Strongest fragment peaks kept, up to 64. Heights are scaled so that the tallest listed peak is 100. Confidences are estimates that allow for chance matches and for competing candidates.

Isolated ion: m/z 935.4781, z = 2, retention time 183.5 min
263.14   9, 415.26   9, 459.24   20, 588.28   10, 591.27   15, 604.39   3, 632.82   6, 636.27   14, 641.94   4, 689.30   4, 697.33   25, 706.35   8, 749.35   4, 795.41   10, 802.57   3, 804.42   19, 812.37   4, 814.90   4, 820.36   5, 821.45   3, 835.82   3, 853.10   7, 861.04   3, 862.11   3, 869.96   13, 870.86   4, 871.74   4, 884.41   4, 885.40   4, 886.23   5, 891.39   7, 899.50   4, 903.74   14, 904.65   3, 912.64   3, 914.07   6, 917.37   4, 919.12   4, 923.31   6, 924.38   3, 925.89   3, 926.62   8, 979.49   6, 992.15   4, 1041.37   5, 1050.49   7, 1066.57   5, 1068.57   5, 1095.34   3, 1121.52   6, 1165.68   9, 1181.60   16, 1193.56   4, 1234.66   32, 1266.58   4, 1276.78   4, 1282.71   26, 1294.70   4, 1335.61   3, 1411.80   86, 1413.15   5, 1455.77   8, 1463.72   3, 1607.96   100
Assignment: (+229.16)-GQPGDQQQLTEPVPF
Assignment confidence: 98%
Other candidates: none in contention
PTMs: a TMT 6/10/11-plex tag on the N-terminus | Precursor error: -2.9 ppm | Intensity explained: 51% | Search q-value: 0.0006 | Protein match: Aminopeptidase B (Rnpep, O09175) | Residues: 96-110 | Specificity: one end was not made by the enzyme | Order not fixed by the main ion series: G1-Q2, P3-Q6, P12-V13, P14-F15
Assignments: 263.14 y2, 459.24 y4, 588.28 y5, 689.30 y6, 802.57 y7, 1455.77 y13, 415.26 b2, 812.37 b6, 1068.57 b8, 1181.60 b9, 1282.71 b10, 1411.80 b11, 1607.96 b13, 795.41 b6-NH3, 1050.49 b8-H2O, 926.62 precursor-H2O^2

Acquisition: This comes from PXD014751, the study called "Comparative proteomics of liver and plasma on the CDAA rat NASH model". Species of origin: Rattus norvegicus. Conditions of this sample: strain: Han Wistar (RjHan:WI); time: 12 weeks on diet; diet: CDAA and CSAA animals mixed in one TMT plex. The proteins had been digested by trypsin. Mass spectrometer: Orbitrap Fusion Lumos. Fragmentation method: CID. The fragment scans are low resolution (about ±0.5 m/z).